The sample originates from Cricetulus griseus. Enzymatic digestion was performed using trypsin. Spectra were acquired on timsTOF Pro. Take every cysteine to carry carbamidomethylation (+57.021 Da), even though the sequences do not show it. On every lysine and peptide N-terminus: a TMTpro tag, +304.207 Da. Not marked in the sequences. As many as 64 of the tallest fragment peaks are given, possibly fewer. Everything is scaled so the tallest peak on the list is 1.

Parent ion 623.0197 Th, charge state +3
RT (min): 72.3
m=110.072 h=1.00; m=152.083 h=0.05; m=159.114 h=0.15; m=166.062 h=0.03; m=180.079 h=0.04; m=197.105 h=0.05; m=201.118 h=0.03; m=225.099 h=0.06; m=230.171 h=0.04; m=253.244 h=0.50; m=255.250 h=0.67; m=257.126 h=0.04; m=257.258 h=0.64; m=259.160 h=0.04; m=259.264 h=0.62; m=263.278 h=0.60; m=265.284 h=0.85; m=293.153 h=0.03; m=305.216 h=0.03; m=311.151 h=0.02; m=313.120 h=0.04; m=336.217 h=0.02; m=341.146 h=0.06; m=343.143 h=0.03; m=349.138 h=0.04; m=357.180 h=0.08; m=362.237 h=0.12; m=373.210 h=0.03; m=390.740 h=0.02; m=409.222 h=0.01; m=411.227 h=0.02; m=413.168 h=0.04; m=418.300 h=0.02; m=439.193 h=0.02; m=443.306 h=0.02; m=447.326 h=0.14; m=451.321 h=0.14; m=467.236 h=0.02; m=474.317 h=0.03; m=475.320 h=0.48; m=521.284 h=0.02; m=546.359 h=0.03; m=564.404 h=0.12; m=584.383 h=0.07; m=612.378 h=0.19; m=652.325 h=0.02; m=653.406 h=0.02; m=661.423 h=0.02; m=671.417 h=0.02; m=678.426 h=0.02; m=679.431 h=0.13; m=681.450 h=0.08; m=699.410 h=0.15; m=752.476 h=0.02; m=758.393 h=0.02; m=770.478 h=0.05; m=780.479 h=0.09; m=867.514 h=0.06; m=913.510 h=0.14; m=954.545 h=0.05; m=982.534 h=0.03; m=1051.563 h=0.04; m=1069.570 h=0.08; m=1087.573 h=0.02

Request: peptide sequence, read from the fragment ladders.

Precursor record: m/z 623.0197 | charge 3+ | neutral mass 1866.037 Da.

y series, reading in from the C-terminus, initial value water plus a proton (19.018):
y1 451.321: +432.303 = K(+304.21)
y2 564.404: +113.083 = L/I
y3 679.431: +115.027 = D
y4 780.479: +101.048 = T
y5 867.514: +87.035 = S
y6 954.545: +87.031 = S
y7 1069.570: +115.025 = D
From the final y ion to the whole peptide (MH+): 797.47 = a gap (residues unknown)

The b ladder begins at 1.007 (a proton) and is read from the N-terminus:
b1 362.237: +361.230 = G with the terminal +304.21
b2 475.320: +113.083 = L/I
b3 612.378: +137.058 = H
b4 699.410: +87.032 = S
b6 913.510: +214.100 = a gap, perhaps D + V
b8 1087.573: +174.063 = perhaps S + S

b 699.410 plus y 1069.570 differs from the neutral mass plus two protons by 99.07 = V

The match is GIHSVDSSTDIK (calculated mass 1866.034 Da). Telling L from I takes more than these masses.

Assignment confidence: secure
Explained peaks: immonium H at 110.07; intact tag at 305.22; b1 at 362.24; y4^2 at 390.74; internal HSVD at 439.19; a2 at 447.33; y1 at 451.32; b2 at 475.32; y2 at 564.40; a3 at 584.38; b3 at 612.38; b10^2 at 652.33; y3-H2O at 661.42; a4 at 671.42; y3 at 679.43; b4 at 699.41; y4 at 780.48; y5 at 867.51; b6 at 913.51; y6 at 954.55; b7-H2O at 982.53; y7-H2O at 1051.56; y7 at 1069.57; b8 at 1087.57